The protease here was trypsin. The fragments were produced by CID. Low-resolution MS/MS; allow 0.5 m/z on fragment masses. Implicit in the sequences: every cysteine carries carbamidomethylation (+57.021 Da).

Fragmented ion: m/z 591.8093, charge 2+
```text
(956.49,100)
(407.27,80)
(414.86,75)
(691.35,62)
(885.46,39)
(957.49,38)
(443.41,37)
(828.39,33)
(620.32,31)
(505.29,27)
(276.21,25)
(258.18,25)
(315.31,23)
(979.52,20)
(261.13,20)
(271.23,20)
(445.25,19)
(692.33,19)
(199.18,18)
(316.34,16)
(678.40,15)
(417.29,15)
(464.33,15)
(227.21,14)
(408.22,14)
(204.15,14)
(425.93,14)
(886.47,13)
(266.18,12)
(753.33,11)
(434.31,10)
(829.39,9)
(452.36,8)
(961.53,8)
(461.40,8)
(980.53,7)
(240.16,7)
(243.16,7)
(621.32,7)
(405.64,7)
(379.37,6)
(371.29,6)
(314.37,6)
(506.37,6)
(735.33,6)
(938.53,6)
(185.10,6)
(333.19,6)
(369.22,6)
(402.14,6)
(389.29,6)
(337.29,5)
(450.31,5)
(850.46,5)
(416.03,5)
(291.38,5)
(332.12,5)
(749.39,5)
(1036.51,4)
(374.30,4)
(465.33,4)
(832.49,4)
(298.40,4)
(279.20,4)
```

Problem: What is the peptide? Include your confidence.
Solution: IIAGHADATEGK
How sure: confident

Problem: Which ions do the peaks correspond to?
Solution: 199.18 = a2 | 204.15 = y2 | 227.21 = b2 | 333.19 = y3 | 337.29 = b4-H2O | 414.86 = y8(2+) | 425.93 = b9(2+) | 434.31 = y4 | 443.41 = y9(2+) | 464.33 = a5 | 505.29 = y5 | 506.37 = y5 iso1 | 620.32 = y6 | 621.32 = y6 iso1 | 678.40 = b7 | 691.35 = y7 | 692.33 = y7 iso1 | 749.39 = b8 | 828.39 = y8 | 829.39 = y8 iso1 | 832.49 = b9-H2O | 850.46 = b9 | 885.46 = y9 | 886.47 = y9 iso1 | 938.53 = y10-H2O | 956.49 = y10 | 957.49 = y10 iso1 | 961.53 = b10-H2O | 979.52 = b10 | 980.53 = b10 iso1 | 1036.51 = b11

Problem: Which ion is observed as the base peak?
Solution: For m/z 956.49, the assignment is y10: the last 10 residues (AGHADATEGK), charge 1+.